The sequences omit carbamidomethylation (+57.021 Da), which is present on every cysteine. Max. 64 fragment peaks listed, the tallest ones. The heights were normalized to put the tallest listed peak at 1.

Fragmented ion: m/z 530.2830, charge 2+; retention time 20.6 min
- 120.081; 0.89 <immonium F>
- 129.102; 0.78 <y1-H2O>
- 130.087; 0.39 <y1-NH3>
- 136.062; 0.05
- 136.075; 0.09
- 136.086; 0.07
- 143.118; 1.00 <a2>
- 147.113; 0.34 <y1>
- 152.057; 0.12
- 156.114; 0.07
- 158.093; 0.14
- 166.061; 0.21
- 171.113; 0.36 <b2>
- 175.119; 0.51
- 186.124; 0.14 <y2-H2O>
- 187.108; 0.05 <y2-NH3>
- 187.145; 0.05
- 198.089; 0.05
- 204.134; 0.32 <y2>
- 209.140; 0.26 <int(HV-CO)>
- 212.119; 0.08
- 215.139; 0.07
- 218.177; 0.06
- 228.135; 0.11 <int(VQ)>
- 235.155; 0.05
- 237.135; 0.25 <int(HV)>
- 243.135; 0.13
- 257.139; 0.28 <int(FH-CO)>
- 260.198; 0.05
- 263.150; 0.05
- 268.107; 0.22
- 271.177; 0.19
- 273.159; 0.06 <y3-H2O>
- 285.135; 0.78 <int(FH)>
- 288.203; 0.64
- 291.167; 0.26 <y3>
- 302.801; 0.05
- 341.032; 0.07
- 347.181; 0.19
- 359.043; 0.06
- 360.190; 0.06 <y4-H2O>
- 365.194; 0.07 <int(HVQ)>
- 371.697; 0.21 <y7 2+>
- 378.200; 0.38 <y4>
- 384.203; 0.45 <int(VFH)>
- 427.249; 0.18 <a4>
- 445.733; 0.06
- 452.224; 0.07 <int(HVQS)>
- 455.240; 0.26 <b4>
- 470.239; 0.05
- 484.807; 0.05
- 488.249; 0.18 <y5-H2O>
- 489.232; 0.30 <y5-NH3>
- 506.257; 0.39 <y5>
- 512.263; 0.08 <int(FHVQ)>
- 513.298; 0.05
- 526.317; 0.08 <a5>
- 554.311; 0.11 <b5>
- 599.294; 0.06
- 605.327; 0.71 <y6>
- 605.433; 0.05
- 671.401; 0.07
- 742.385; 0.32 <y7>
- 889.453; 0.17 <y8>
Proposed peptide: AVFHVQSSGK
Confidence in the match: confident
Close rivals: none found
Precursor mass error: +0.5 ppm
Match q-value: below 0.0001
Protein match: ATP-dependent Clp protease ATP-binding subunit (clpA, B4EV83)
Position in protein: 90-99
Measured neutral mass: 1058.551 Da

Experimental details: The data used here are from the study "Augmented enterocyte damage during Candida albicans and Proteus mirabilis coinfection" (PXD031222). The study's record names Candida albicans and Proteus mirabilis HI4320. The peptides result from digestion with trypsin. Instrument = Q Exactive HF.